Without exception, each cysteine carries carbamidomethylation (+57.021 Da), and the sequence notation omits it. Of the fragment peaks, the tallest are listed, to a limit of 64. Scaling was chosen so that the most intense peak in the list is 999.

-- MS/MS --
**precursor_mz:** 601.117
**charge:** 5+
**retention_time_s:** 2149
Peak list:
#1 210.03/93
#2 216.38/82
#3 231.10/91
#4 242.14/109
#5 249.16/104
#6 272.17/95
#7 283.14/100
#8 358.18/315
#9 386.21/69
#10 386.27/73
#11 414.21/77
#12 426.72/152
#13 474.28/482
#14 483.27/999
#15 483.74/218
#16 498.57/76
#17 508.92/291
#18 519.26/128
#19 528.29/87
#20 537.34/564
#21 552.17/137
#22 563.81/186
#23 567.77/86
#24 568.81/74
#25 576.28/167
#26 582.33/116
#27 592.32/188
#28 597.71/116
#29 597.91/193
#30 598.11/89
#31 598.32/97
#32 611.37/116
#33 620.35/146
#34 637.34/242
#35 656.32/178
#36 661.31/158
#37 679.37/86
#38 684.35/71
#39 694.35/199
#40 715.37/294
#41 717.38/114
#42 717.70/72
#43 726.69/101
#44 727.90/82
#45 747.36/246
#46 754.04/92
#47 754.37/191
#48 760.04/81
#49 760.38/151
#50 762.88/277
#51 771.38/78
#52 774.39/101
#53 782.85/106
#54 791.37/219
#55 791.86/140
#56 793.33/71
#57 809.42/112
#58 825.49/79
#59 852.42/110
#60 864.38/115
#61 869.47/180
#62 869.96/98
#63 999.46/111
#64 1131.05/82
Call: QRLSTEHNANLSDDTRQPLTLKPNPR, high, 99%
Formula: C125H209N43O43
Calculated mass: 3000.5489 Da
Explained intensity: 47%
Backbone bonds with an ion: 14 of 25
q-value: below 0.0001
Taxon: Ectocarpus siliculosus
Residues whose order the peaks leave open: Q1-E6, S12-D14, T15-Q17, P18-L19, P25-R26
Peak identities:
* 231.10 = internal TE
* 242.14 = y4^2
* 272.17 = y2
* 386.21 = y3
* 426.72 = b7^2
* 474.28 = y12^3
* 483.27 = y4
* 483.74 = b8^2
* 519.26 = b9^2
* 567.77 = b10-NH3^2
* 576.28 = b10^2
* 597.71 = precursor-NH3^5
* 597.91 = precursor-NH3^5 iso1
* 598.11 = precursor-NH3^5 iso2
* 598.32 = precursor-NH3^5 iso3
* 611.37 = y5
* 656.32 = b17^3
* 679.37 = y18^3
* 715.37 = b6
* 717.38 = y19^3
* 760.04 = b20^3
* 782.85 = b14-NH3^2
* 791.37 = b14^2
* 825.49 = y7
* 852.42 = b7
* 869.47 = y15^2
* 1131.05 = b20-NH3^2

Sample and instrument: Sample species: Ectocarpus siliculosus. Sample conditions: strain: Ec32; material: histones from isolated nuclei; extract: acid-extracted histones, SDS-PAGE gel band, protease digest. The peptides come from proteins digested with trypsin. Recorded with HCD fragmentation (instrument: Q Exactive HF-X).